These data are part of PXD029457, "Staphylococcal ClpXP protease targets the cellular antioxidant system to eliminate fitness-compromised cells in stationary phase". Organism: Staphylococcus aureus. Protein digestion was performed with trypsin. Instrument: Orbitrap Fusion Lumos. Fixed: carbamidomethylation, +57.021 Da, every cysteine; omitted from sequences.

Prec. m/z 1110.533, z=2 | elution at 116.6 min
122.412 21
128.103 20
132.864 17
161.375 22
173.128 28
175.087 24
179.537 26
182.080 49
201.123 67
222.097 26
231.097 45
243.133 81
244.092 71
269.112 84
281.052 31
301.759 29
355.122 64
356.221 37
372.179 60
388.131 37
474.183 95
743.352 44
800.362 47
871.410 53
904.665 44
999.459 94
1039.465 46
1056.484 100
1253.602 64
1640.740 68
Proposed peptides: {"ELLEEEQQGPVTEQDIISY": "90%"}
Source protein: Pyruvate carboxylase (pycA, A0A0H3JRU9)
Location: 960-978
Organism: Staphylococcus aureus
Neutral mass: 2219.051 Da
Specificity: one end was not made by the enzyme
Order taken from the database: E1-L2, P10-I17
Annotated peaks: [(182.080, "y1"), (243.133, "b2"), (269.112, "y2"), (356.221, "b3"), (372.179, "internal LEE"), (388.131, "internal EEE"), (474.183, "internal TEQD"), (743.352, "b6"), (871.410, "b7"), (999.459, "b8"), (1039.465, "b9-NH3"), (1056.484, "b9")]